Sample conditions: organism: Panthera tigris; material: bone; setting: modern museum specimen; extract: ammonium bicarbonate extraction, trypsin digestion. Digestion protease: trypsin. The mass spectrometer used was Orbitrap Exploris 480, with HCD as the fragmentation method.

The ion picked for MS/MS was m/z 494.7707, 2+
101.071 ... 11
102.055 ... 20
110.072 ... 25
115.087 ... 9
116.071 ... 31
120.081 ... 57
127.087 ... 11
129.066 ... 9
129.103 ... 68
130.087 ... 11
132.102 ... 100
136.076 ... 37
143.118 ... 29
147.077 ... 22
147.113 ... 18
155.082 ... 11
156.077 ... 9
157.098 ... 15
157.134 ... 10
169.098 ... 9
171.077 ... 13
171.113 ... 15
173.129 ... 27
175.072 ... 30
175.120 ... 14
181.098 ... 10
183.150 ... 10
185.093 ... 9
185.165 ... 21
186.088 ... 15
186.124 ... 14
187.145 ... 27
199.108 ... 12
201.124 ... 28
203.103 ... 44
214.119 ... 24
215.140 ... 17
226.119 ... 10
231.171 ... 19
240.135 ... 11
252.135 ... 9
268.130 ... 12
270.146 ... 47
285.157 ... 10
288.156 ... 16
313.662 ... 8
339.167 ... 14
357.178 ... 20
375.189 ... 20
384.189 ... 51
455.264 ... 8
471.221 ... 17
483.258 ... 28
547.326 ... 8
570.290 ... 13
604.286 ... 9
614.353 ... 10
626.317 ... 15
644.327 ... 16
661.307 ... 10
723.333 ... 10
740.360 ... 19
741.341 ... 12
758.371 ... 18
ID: SSLSPTANVL - 0.99
Modified residues: none
Share of listed intensity explained: 35%
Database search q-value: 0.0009
Observed mass: 987.527 Da
Peptide ends: one end was not made by the enzyme
Order not fixed by the main ion series: P5-A7
Peak identities:
ion	m/z
y(1)	132.102
y(2)	231.171
y(6)	614.353
b(2)	175.072
b(3)	288.156
b(4)	375.189
b(7)	644.327
b(8)	758.371
b(3)-H2O	270.146
b(4)-H2O	357.178
b(7)-H2O	626.317
b(8)-H2O	740.360
b(8)-NH3	741.341
a(2)	147.077
ANV internal	285.157
PTAN internal	384.189
PTANV internal	483.258